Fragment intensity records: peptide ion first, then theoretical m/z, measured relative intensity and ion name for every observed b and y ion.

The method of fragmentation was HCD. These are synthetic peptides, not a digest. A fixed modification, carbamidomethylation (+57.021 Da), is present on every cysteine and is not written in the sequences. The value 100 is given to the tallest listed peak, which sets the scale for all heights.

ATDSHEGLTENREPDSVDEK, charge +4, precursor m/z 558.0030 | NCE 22
147.113 1 y1
173.092 19 b2
256.609 1 b5^2
276.155 9 y2
288.119 1 b3
321.130 1 b6^2
349.641 1 b7^2
391.182 1 y3
395.185 1 y7^2
406.183 4 b8^2
439.869 1 y11^3
456.707 3 b9^2
473.551 7 y12^3
480.883 1 b13^3
490.251 1 y4
511.246 1 y13^3
521.228 1 b10^2
537.757 1 y9^2
551.576 2 b15^3
573.267 1 y15^3
577.283 3 y5
580.587 1 b16^3
594.778 8 y10^2
618.954 3 y16^3
647.964 6 y17^3
651.952 2 b18^3
656.300 1 b12^2
659.299 8 y11^2
686.307 100 y18^3
698.274 1 b7
709.823 14 y12^2
719.989 30 y19^3
720.821 2 b13^2
766.365 1 y13^2
789.362 1 y7
794.876 2 y14^2
811.358 3 b8
826.861 1 b15^2
859.397 1 y15^2
870.377 2 b16^2

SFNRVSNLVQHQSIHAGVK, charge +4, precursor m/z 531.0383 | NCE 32
147.113 37 y1
235.108 23 b2
246.181 8 y2
253.130 10 b4^2
256.153 6 y5^2
303.203 13 y3
326.182 5 y9^3
374.240 26 y4
401.891 8 y11^3
403.201 12 b7^2
459.743 17 b8^2
488.770 50 y9^2
505.252 20 b4
509.277 7 b9^2
511.299 27 y5
552.799 18 y10^2
573.307 8 b10^2
591.667 5 y16^3
602.333 43 y11^2
604.320 13 b5
625.991 8 b17^3
629.682 100 y17^3
658.875 14 y12^2
678.705 23 y18^3
691.352 12 b6
705.865 6 b12^2
711.415 34 y7
715.897 15 y13^2
749.381 14 b13^2
759.413 11 y14^2
805.395 71 b7
805.924 5 b14^2
839.473 30 y8
918.479 30 b8
976.532 24 y9
1017.548 12 b9
1017.553 12 y18^2
1104.591 7 y10

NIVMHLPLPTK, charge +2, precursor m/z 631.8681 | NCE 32
147.113 20 y1
228.134 83 b2
248.160 14 y2
327.203 60 b3
345.213 100 y3
403.250 19 y7^2
458.297 5 y4
459.765 1 b8^2
468.770 12 y8^2
508.292 1 b9^2
518.305 31 y9^2
555.350 96 y5
574.847 6 y10^2
595.302 27 b5
668.434 35 y6
708.386 42 b6
805.493 43 y7
918.523 29 b8
936.534 56 y8
1035.602 63 y9
1116.623 2 b10

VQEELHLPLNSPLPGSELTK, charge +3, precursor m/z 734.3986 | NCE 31
147.113 4 y1
228.134 7 b2
248.160 3 y2
357.177 5 b3
361.245 3 y3
366.200 31 y7^2
422.742 3 y8^2
425.227 2 b7^2
471.269 8 y9^2
473.753 3 b8^2
486.219 3 b4
490.287 1 y4
514.785 3 y10^2
530.295 3 b9^2
577.319 2 y5
587.317 5 b10^2
599.304 3 b5
630.833 11 b11^2
634.341 7 y6
676.875 2 y13^2
679.359 4 b12^2
731.393 100 y7
733.417 2 y14^2
736.362 8 b6
801.946 2 y15^2
844.477 8 y8
849.446 27 b7
923.009 2 y17^2
941.530 30 y9
946.499 5 b8
987.531 5 y18^2
1028.562 7 y10
1059.583 8 b9
1142.605 4 y11
1173.626 7 b10
1260.658 10 b11
1352.742 3 y13

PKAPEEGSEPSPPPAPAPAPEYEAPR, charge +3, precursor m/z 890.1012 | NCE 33
175.119 11 y1
226.155 24 b2
272.172 5 y2
297.192 9 b3
343.209 17 y3
394.245 4 b4
431.209 31 y7^2
515.254 32 y9^2
550.772 4 y10^2
599.299 21 y11^2
635.315 13 y5
652.312 10 b13^2
652.330 10 b6
683.344 4 y13^2
731.870 24 y14^2
736.357 5 b15^2
764.357 5 y6
780.396 7 y15^2
796.384 5 b8
861.410 44 y7
925.426 23 b9
932.447 8 y8
1022.479 11 b10
1029.500 89 y9
1073.508 5 y21^2
1100.537 22 y10
1109.511 26 b11
1197.590 100 y11
1206.564 6 b12
1365.680 9 y13
1471.706 6 b15

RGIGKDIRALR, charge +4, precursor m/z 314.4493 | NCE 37
175.119 55 y1
214.130 51 b2
258.174 4 y4^2
288.203 7 y2
314.716 100 y5^2
327.214 13 b3
359.240 31 y3
372.230 20 y6^2
384.235 20 b4
464.788 8 y8^2

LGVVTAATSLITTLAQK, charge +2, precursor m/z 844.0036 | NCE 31
147.113 9 y1
171.113 14 b2
270.181 100 b3
275.171 10 y2
346.208 28 y3
369.250 23 b4
459.293 15 y4
470.297 13 b5
541.334 14 b6
560.340 20 y5
612.372 13 b7
661.388 41 y6
713.419 5 b8
774.472 37 y7
887.556 22 y8
974.588 53 y9
1075.636 84 y10
1146.673 90 y11
1217.710 61 y12
1318.758 95 y13
1417.826 20 y14

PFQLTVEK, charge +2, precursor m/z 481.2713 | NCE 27
147.113 19 y1
245.128 46 b2
276.155 13 y2
373.187 32 b3
375.224 9 y3
432.745 6 y7^2
476.271 21 y4
486.271 10 b4
587.319 6 b5
589.356 41 y5
686.387 4 b6
717.414 100 y6
815.430 4 b7
864.483 96 y7